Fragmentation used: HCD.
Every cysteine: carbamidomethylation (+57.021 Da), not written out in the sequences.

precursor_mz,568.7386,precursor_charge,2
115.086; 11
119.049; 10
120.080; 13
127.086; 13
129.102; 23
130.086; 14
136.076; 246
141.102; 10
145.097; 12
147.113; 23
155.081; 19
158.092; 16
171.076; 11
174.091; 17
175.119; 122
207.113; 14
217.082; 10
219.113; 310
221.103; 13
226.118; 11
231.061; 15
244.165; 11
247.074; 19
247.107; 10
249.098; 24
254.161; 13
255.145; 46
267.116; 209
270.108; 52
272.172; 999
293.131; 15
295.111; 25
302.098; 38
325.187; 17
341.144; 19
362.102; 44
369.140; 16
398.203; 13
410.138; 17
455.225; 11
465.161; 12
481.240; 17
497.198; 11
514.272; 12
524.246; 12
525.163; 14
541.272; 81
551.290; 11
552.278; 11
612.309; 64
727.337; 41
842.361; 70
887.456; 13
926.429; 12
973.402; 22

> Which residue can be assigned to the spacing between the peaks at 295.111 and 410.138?
The match is aspartate (D): gap 115.027, residue mass 115.027.

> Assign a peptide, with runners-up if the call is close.
YMDDAPGDPR (confidence 99%)

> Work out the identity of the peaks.
127.086 = PG-CO internal, 136.076 = imm. Y, 155.081 = PG internal, 158.092 = y1-NH3, 175.119 = y1, 226.118 = APG internal, 231.061 = DD internal, 247.074 = MD internal, 254.161 = y2-H2O, 255.145 = y2-NH3, 267.116 = a2, 270.108 = PGD internal, 272.172 = y2, 295.111 = b2, 302.098 = DDA internal, 341.144 = DAPG internal, 362.102 = MDD internal, 410.138 = b3, 524.246 = y5-NH3, 525.163 = b4, 541.272 = y5, 612.309 = y6, 727.337 = y7, 842.361 = y8, 973.402 = y9

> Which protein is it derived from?
Acireductone dioxygenase (ADI1, Q9BV57), residues 6 to 15.

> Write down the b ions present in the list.
b2, b3 and b4.